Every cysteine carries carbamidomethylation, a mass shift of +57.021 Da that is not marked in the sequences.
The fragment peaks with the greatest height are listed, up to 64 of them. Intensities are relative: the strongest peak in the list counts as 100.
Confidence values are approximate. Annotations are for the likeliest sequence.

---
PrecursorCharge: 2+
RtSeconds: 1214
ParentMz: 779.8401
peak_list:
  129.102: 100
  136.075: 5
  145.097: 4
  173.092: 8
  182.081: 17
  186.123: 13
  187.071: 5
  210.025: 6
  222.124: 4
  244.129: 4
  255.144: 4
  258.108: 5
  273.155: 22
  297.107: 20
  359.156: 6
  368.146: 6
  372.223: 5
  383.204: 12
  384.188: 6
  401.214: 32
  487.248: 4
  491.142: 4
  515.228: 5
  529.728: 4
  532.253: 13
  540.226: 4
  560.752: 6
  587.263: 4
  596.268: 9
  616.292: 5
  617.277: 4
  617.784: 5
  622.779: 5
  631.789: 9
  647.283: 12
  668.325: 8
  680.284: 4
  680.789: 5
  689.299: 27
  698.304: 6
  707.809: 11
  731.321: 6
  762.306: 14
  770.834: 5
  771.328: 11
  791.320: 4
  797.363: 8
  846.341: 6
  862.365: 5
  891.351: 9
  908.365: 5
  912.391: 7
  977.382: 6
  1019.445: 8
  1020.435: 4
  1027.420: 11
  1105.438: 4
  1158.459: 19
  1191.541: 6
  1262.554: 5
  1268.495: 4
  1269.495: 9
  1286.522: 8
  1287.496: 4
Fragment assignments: 136.075 -> imm. Y, 145.097 -> int. TA-CO, 173.092 -> int. TA, 182.081 -> y1+, 186.123 -> int. GK, 187.071 -> int. AD, 244.129 -> int. TAA, 255.144 -> b3-H2O+, 258.108 -> int. AAD, 273.155 -> b3+, 297.107 -> y2+, 359.156 -> int. TAAD, 368.146 -> y3+, 372.223 -> int. KTAA, 383.204 -> b4-H2O+, 384.188 -> b4-NH3+, 401.214 -> b4+, 491.142 -> int. MN[Deamidated]DE, 515.228 -> b5-NH3+, 532.253 -> b5+, 540.226 -> y5+, 560.752 -> b10++, 587.263 -> b11-H2O++, 596.268 -> b11++, 622.779 -> b12-H2O++, 631.789 -> b12++, 647.283 -> b6+, 668.325 -> y6+, 680.789 -> b13-NH3++, 689.299 -> b13++, 707.809 -> y12++, 762.306 -> b7+, 770.834 -> p-H2O++, 771.328 -> p-NH3++, 797.363 -> y7+, 891.351 -> b8+, 912.391 -> y8+, 1019.445 -> b9+, 1027.420 -> y9+, 1158.459 -> y10+, 1191.541 -> b11+, 1262.554 -> b12+, 1268.495 -> y11-H2O+, 1269.495 -> y11-NH3+, 1286.522 -> y11+
Proposed peptide: SGKQMN[Deamidated]DEKTAADY
Confidence: almost certain
Alternative assignments: none in contention
Mods: deamidation on N6; Molecular formula: C63H99N17O27S; Calculated mass: 1557.6617 Da; Matched intensity: 69%; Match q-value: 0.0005; Source protein: Ubiquitin-like protein NEDD8 (NEDD8, Q15843); Residues: 46-59; Protein's organism: Homo sapiens

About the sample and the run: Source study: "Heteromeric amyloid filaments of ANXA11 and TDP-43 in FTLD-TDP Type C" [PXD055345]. Material from Homo sapiens was analysed. Sample conditions: material: prefrontal cortex, sarkosyl-insoluble filament extract; clinical group: FTLD-TDP type C; extract: sarkosyl-insoluble, chymotrypsin digest; fraction: 1. Peptides were generated by digestion with chymotrypsin. Fragmentation: HCD; instrument: Q Exactive Plus.